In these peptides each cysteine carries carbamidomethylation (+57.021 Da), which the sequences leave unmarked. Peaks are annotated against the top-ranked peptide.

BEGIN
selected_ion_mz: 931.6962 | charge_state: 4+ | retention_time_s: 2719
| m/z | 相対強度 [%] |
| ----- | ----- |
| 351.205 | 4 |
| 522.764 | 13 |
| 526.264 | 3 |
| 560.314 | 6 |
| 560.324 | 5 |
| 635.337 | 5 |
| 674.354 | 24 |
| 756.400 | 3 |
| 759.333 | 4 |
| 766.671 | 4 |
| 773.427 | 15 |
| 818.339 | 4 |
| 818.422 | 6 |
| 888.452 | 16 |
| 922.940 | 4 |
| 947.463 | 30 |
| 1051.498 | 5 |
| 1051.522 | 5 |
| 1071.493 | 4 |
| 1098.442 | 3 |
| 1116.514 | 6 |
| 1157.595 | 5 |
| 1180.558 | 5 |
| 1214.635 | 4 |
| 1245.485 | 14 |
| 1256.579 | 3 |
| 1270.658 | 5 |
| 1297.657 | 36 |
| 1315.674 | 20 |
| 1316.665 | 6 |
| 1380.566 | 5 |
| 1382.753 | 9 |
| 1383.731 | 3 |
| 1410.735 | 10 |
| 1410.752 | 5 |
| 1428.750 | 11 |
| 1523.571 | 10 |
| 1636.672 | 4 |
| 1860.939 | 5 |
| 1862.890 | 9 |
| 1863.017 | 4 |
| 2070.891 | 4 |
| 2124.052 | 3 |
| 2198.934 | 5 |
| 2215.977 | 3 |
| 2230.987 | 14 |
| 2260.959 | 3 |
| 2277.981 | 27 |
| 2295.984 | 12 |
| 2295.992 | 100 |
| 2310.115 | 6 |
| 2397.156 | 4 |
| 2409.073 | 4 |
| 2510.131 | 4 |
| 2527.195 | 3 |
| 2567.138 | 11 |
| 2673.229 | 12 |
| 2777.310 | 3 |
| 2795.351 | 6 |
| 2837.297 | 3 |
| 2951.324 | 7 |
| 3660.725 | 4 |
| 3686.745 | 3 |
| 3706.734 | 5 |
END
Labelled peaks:
560.314: y(5)
674.354: y(6) +N
773.427: y(7) +V
888.452: y(8) +D
1051.522: y(9) +Y
526.264: y(9)²⁺
1180.558: y(10) +E
2070.891: y(18)
2198.934: y(19) +Q
2295.992: y(20) +P
2409.073: y(21) +L
2510.131: y(22) +T
2567.138: y(23) +G
2777.310: y(25) +PL
818.422: b(7)
947.463: b(8) +E
522.764: b(9)²⁺ +P
1157.595: b(10) +L
1214.635: b(11) +G
1315.674: b(12) +T
1428.750: b(13) +L
2124.052: b(19)
2310.115: b(21) +GE
2397.156: b(22) +S
2673.229: b(24) +M(ox)E
2951.324: b(26) +YD
756.400: y(7)-NH3
2277.981: y(20)-H2O
1297.657: b(12)-H2O
1410.735: b(13)-H2O
Likeliest peptide: LLYGHYAEPLGTLPQADHFGESM(ox)EYDVNGNITR, probability 0.99
Mods: oxidation on M23 | Elemental formula: C165H243N43O54S | Calculated monoisotopic mass: 3722.7311 Da | Matched intensity: 68% | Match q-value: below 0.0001 | From protein: RHS repeat-associated core domain-containing protein (D1632_15395, A0A3M7L9P9) | Residues whose order the peaks leave open: L1-A7, A16-F19, G20-E21, G29-R33

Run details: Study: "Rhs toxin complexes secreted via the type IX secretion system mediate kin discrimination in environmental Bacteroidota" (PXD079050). Sample from Chryseobacterium nematophagum. Digestion enzyme: trypsin. The mass spectrometer used for acquisition was timsTOF HT.